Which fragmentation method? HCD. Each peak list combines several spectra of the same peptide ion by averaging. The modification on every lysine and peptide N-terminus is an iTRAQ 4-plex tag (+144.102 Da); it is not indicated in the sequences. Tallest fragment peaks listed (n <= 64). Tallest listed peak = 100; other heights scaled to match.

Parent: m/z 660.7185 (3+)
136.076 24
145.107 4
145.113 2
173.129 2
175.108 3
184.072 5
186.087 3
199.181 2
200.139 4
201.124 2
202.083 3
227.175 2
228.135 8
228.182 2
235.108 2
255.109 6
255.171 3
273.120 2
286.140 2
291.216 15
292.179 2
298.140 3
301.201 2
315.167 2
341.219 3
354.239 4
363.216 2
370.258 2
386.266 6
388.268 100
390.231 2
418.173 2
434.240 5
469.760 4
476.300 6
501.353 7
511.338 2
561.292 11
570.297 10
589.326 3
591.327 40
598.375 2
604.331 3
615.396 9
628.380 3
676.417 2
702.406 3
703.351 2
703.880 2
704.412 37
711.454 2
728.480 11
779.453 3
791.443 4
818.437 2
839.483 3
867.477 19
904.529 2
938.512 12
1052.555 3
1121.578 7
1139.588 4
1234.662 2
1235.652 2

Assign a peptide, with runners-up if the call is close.
FALDIYANSLLNIPK - 99%

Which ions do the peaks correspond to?
136.08 is Imm-Y | 145.11 is cleaved tag | 173.13 is SL-28 internal | 184.07 is NS-18 internal | 186.09 is AN internal | 199.18 is LL-28 internal | 200.14 is LN-28 internal | 201.12 is SL internal | 202.08 is NS internal | 227.18 is LL internal | 228.14 is LN internal | 235.11 is YA internal | 255.11 is ANS-18 internal | 273.12 is ANS internal | 291.22 is y1 | 292.18 is b1 | 315.17 is NSL internal | 341.22 is LLN internal | 363.22 is b2 | 370.26 is y2-18 | 388.27 is y2 | 476.30 is b3 | 501.35 is y3 | 591.33 is b4 | 598.38 is y4-17 | 615.40 is y4 | 676.42 is a5 | 704.41 is b5 | 711.45 is y5-17 | 728.48 is y5 | 839.48 is a6 | 867.48 is b6 | 938.51 is b7 | 1052.56 is b8 | 1121.58 is b9-18 | 1139.59 is b9 | 1234.66 is b10-18 | 1235.65 is b10-17

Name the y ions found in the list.
y1, y2, y3, y4 and y5.

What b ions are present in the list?
b1, b2, b3, b4, b5, b6, b7, b8 and b9.

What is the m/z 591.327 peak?
Identity of m/z 591.327: b4 - the first 4 residues (FALD), charge 1+.